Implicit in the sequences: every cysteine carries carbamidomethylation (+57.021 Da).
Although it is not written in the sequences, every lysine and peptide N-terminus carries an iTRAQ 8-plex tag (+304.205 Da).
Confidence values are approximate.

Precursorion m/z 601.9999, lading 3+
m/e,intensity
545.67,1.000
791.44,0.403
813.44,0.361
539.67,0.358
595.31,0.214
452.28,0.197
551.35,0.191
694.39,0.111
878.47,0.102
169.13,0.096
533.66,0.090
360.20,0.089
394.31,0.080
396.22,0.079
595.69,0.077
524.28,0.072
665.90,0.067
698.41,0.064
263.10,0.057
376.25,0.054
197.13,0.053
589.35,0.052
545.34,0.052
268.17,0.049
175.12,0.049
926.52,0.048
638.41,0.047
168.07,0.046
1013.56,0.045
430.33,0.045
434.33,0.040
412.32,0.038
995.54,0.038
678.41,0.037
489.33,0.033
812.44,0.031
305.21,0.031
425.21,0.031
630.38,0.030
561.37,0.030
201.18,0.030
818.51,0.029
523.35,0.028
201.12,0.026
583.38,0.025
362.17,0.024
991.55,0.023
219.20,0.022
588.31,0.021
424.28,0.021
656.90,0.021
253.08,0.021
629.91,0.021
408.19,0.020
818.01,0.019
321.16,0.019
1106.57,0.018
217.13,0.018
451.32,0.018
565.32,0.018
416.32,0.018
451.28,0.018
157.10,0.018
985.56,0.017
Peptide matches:
  FVFDLSPVAVSYR (99%)
Mods: only the fixed ones
Formula: C79[13C]7H130N19[15N]O22
Mass error: -5.3 ppm
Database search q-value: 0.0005
Species: Phaeodactylum tricornutum
Observed mass: 1802.978 Da
Stretches of unproven order: S11-Y12
Peak identities: 175.12 y1; 425.21 y3; 524.28 y4; 595.31 y5; 694.39 y6; 791.44 y7; 396.22 y7(2+); 878.47 y8; 991.55 y9; 1106.57 y10; 452.28 b1; 551.35 b2; 698.41 b3; 813.44 b4; 926.52 b5; 1013.56 b6; 321.16 y2-17; 408.19 y3-17; 995.54 b6-18; 424.28 a1; 523.35 a2; 985.56 a6; 169.13 int. PV-28; 197.13 int. PV; 201.12 int. LS; 263.10 int. FD; 268.17 int. PVA; 362.17 int. VFD

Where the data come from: The material is from Phaeodactylum tricornutum. Conditions of this sample: material: cells. Digestion of the proteins employed trypsin. The spectra were recorded on LTQ Orbitrap Velos.